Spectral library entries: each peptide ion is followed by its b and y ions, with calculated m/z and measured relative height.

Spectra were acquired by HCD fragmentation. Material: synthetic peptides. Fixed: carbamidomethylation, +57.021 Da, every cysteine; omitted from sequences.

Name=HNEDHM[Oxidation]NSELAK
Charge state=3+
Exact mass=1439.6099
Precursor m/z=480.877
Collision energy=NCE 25
│ mass │ Height │ assignment │
│ 808.387 │ 28 │ y7 │
│ 661.352 │ 54 │ y6 │
│ 652.283 │ 84 │ y11++ │
│ 647.759 │ 52 │ b11++ │
│ 633.238 │ 27 │ b5 │
│ 612.241 │ 89 │ b10++ │
│ 595.261 │ 17 │ y10++ │
│ 555.699 │ 100 │ b9++ │
│ 547.309 │ 18 │ y5 │
│ 530.740 │ 28 │ y9++ │
│ 496.179 │ 45 │ b4 │
│ 491.178 │ 7 │ b8++ │
│ 473.227 │ 42 │ y8++ │
│ 460.277 │ 5 │ y4 │
│ 447.662 │ 24 │ b7++ │
│ 404.697 │ 17 │ y7++ │
│ 390.640 │ 50 │ b6++ │
│ 381.152 │ 6 │ b3 │
│ 331.234 │ 22 │ y3 │
│ 317.122 │ 78 │ b5++ │
│ 252.109 │ 19 │ b2 │
│ 218.150 │ 30 │ y2 │
│ 147.113 │ 67 │ y1 │

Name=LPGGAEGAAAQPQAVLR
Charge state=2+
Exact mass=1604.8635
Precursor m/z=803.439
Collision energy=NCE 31
│ mass │ Height │ assignment │
│ 1492.787 │ 2 │ y16 │
│ 1431.759 │ 1 │ b16 │
│ 1395.734 │ 25 │ y15 │
│ 1338.712 │ 7 │ y14 │
│ 1318.675 │ 1 │ b15 │
│ 1281.691 │ 7 │ y13 │
│ 1219.607 │ 1 │ b14 │
│ 1210.654 │ 24 │ y12 │
│ 1148.569 │ 1 │ b13 │
│ 1081.611 │ 48 │ y11 │
│ 1024.590 │ 16 │ y10 │
│ 953.553 │ 41 │ y9 │
│ 923.458 │ 10 │ b11 │
│ 882.516 │ 38 │ y8 │
│ 811.478 │ 26 │ y7 │
│ 795.400 │ 7 │ b10 │
│ 746.897 │ 100 │ y16++ │
│ 724.362 │ 8 │ b9 │
│ 698.371 │ 2 │ y15++ │
│ 683.420 │ 77 │ y6 │
│ 669.860 │ 1 │ y14++ │
│ 653.325 │ 10 │ b8 │
│ 641.349 │ 1 │ y13++ │
│ 586.367 │ 2 │ y5 │
│ 582.288 │ 4 │ b7 │
│ 525.267 │ 13 │ b6 │
│ 458.309 │ 6 │ y4 │
│ 396.224 │ 14 │ b5 │
│ 387.271 │ 6 │ y3 │
│ 325.187 │ 7 │ b4 │
│ 288.203 │ 8 │ y2 │
│ 268.166 │ 5 │ b3 │
│ 211.144 │ 10 │ b2 │
│ 175.119 │ 10 │ y1 │

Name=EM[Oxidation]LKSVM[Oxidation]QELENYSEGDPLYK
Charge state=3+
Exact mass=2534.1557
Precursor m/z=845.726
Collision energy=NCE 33
│ mass │ Height │ assignment │
│ 1314.585 │ 10 │ y11 │
│ 1185.542 │ 14 │ y10 │
│ 1108.501 │ 7 │ b9 │
│ 1071.499 │ 18 │ y9 │
│ 908.436 │ 51 │ y8 │
│ 821.404 │ 16 │ y7 │
│ 704.365 │ 7 │ b6 │
│ 692.361 │ 19 │ y6 │
│ 635.340 │ 8 │ y5 │
│ 554.754 │ 14 │ b9++ │
│ 520.313 │ 100 │ y4 │
│ 423.260 │ 7 │ y3 │
│ 390.169 │ 8 │ b3 │
│ 310.176 │ 28 │ y2 │
│ 277.085 │ 12 │ b2 │
│ 147.113 │ 17 │ y1 │